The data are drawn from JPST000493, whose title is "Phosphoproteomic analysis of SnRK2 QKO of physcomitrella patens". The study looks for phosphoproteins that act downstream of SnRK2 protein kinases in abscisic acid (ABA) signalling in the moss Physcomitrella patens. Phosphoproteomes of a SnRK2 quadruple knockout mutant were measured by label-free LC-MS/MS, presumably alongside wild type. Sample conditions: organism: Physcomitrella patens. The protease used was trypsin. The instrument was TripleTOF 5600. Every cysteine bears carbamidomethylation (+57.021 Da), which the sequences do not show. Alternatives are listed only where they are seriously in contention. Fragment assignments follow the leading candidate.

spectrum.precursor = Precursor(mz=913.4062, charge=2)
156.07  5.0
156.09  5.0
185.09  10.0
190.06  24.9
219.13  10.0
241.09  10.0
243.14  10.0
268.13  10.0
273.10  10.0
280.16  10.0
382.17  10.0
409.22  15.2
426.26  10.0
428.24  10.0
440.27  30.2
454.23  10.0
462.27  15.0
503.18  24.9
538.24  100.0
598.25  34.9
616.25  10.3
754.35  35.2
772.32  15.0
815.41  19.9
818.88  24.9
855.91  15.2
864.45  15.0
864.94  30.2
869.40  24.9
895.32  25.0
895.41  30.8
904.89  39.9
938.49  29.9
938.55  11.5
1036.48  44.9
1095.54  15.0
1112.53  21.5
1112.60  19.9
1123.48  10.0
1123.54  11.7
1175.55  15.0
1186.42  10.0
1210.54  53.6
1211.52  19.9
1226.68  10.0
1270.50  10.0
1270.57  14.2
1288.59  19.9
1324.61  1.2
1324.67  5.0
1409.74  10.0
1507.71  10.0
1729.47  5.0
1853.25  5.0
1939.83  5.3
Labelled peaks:
m/z 538.24: y4
m/z 1036.48: y9
m/z 1123.54: y10 +S
m/z 1210.54: y11 +S
m/z 1507.71: y14 +PSI
m/z 754.35: y14^2
m/z 818.88: y15^2 +E
m/z 190.06: b1 +(+42.01)-M(+15.99)
m/z 503.18: b4 +EPS
m/z 616.25: b5 +I
m/z 1288.59: b12
m/z 440.27: y4-H3PO4
m/z 938.49: y9-H3PO4
m/z 1409.74: y14-H3PO4
m/z 598.25: b5-H2O
m/z 772.32: b7-H2O
m/z 1270.57: b12-H2O
m/z 904.89: precursor-NH3^2
m/z 185.09: PS internal
Candidate: (+42.01)-M(+15.99)EPSISSPNSSLPVS(+79.97)R
Probability correct: 90%
Other possibilities: -
Mods: acetylation on the N-terminus, oxidation on M1 and phosphorylation on S15
Formula: C72H121N20O31PS
Calculated monoisotopic mass: 1824.7965 Da
Precursor mass error: +0.7 ppm
Precursor neutral mass: 1824.798 Da